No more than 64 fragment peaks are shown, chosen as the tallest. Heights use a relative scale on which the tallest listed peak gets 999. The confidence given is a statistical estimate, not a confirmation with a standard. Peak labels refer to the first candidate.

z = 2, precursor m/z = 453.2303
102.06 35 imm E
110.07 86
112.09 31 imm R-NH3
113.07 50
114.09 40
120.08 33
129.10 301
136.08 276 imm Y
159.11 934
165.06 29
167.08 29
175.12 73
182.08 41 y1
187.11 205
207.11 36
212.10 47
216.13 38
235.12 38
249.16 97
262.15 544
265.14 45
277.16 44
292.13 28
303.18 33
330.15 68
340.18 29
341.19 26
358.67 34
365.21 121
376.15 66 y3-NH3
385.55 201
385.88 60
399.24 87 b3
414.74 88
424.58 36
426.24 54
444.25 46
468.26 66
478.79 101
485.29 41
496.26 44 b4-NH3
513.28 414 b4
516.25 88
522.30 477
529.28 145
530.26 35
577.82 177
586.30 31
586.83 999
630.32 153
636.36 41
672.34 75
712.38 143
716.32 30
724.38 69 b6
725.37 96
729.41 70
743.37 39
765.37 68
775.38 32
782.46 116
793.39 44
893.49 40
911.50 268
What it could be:
#1 RIENPNY [leaning, 75%]

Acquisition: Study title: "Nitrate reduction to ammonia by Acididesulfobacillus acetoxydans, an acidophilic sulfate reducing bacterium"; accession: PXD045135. The sample was sourced from Acididesulfobacillus acetoxydans. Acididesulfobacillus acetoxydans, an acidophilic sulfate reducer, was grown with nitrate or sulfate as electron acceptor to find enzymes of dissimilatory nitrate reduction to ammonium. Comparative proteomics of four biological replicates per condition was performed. The sample: strain: DSM 29876; material: cells; medium: anoxic basal medium with glycerol and yeast extract; time: mid-exponential phase; treatment: nitrate as electron acceptor (20 mM nitrate). The protein sample was treated with trypsin for digestion. The mass spectrometer used was Orbitrap Exploris 480, with HCD as the fragmentation method.